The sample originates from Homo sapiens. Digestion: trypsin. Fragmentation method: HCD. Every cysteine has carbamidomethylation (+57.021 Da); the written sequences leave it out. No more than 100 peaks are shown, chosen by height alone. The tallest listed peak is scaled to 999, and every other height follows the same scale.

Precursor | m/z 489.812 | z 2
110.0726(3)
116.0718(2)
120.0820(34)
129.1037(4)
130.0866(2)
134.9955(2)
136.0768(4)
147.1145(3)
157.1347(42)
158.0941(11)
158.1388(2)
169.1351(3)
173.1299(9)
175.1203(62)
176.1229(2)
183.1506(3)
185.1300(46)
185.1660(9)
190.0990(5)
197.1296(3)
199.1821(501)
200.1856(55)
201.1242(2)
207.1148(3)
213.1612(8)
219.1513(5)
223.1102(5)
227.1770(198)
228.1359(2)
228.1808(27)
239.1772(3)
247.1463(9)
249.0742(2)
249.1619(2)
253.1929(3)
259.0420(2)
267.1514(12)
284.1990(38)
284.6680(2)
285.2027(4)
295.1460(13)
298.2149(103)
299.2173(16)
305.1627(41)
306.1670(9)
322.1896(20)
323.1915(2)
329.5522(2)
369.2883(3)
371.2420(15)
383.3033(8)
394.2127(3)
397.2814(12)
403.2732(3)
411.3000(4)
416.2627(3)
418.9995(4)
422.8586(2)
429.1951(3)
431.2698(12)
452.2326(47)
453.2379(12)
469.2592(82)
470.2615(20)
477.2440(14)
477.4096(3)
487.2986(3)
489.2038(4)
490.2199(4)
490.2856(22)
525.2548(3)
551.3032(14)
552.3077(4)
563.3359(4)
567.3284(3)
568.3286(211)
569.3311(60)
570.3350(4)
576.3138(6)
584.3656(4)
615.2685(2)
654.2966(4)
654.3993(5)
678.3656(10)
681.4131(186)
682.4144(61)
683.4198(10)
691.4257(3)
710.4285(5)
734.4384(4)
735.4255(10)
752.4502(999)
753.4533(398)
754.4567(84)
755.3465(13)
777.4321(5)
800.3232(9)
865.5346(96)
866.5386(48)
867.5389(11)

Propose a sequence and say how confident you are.
IIAIVFFR (prob. 99%)

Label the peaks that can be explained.
120.0820 = imm. F | 157.1347 = internal-IA-CO | 158.0941 = y(1)-NH3 | 158.1388 = internal-IA-CO isotope | 175.1203 = y(1) | 176.1229 = y(1) isotope | 185.1300 = internal-IA | 185.1660 = internal-IV-CO | 199.1821 = a(2) | 200.1856 = a(2) isotope | 213.1612 = internal-IV | 219.1513 = internal-VF-CO | 227.1770 = b(2) | 228.1808 = b(2) isotope | 247.1463 = internal-VF | 267.1514 = internal-FF-CO | 284.1990 = internal-AIV | 284.6680 = y(4)++ | 285.2027 = internal-AIV isotope | 295.1460 = internal-FF | 298.2149 = b(3) | 299.2173 = b(3) isotope | 305.1627 = y(2)-NH3 | 306.1670 = y(2)-NH3 isotope | 322.1896 = y(2) | 323.1915 = y(2) isotope | 383.3033 = a(4) | 394.2127 = internal-VFF | 397.2814 = internal-IAIV | 411.3000 = b(4) | 431.2698 = internal-AIVF | 452.2326 = y(3)-NH3 | 453.2379 = y(3)-NH3 isotope | 469.2592 = y(3) | 470.2615 = y(3) isotope | 551.3032 = y(4)-NH3 | 552.3077 = y(4)-NH3 isotope | 568.3286 = y(4) | 569.3311 = y(4) isotope | 570.3350 = y(4) 2nd isotope | 681.4131 = y(5) | 682.4144 = y(5) isotope | 683.4198 = y(5) 2nd isotope | 735.4255 = y(6)-NH3 | 752.4502 = y(6) | 753.4533 = y(6) isotope | 754.4567 = y(6) 2nd isotope | 865.5346 = y(7) | 866.5386 = y(7) isotope | 867.5389 = y(7) 2nd isotope

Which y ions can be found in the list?
y1, y2, y3, y4, y5, y6 and y7.